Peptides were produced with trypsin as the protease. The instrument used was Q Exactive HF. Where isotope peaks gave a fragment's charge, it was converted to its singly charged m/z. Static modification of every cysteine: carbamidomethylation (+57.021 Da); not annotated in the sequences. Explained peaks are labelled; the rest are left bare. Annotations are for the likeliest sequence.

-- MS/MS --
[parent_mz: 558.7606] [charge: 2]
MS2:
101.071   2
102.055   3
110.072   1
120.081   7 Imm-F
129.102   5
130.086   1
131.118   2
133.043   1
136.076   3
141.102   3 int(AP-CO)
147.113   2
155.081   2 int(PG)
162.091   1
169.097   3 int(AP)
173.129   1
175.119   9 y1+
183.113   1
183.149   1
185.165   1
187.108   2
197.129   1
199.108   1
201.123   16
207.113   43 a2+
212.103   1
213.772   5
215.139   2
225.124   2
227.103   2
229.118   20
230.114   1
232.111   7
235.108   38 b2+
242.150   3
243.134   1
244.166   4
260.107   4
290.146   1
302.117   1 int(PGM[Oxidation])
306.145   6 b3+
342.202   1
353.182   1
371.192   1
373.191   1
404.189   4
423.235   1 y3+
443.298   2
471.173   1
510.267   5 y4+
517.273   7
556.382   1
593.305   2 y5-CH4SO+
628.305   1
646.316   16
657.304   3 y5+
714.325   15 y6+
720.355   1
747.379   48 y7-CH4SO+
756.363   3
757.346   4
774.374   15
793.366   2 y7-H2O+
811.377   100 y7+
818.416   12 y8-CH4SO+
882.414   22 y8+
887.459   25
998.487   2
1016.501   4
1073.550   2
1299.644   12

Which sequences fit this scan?
SFAPGM[Oxidation]STFR [very high]

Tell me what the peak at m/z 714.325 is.
m/z 714.325 corresponds to y6+, i.e. the last 6 residues (GMSTFR), charge 1+.

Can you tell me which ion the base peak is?
The m/z 811.377 peak is y7+, meaning the last 7 residues (PGMSTFR), charge 1+.

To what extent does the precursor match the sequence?
-0.3 ppm, based on a calculated m/z of 558.7608.

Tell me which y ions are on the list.
y1, y3, y4, y5, y6, y7 and y8.